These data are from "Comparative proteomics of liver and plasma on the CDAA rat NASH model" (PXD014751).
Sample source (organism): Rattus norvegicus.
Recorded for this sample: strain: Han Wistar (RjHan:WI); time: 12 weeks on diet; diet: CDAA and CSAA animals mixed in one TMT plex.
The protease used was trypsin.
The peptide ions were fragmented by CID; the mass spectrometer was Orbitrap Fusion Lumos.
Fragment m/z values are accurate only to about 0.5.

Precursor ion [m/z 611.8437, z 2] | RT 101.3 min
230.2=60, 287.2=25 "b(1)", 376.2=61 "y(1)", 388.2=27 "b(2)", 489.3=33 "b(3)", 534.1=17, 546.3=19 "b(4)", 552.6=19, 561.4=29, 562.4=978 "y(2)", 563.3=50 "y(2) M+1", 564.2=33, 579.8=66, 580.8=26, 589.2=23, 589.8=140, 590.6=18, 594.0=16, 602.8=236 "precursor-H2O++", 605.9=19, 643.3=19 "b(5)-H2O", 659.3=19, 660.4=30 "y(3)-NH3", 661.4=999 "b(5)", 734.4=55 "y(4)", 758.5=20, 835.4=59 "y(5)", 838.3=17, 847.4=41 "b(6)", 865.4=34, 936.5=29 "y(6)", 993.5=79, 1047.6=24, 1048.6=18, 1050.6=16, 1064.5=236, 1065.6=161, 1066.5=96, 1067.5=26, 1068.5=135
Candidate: (+229.16)-GTTGDWK(+229.16)
Est. probability: 0.99
Not ruled out: nothing close
Modifications: a TMT 6/10/11-plex tag on the N-terminus and a TMT 6/10/11-plex tag on K7 | Molecular formula: C49[13C]8H89N11[15N]2O16 | Monoisotopic mass: 1221.6759 Da | Precursor mass error: -2.5 ppm | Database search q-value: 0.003 | Precursor neutral mass: 1221.673 Da | Order not shown by the fragments: none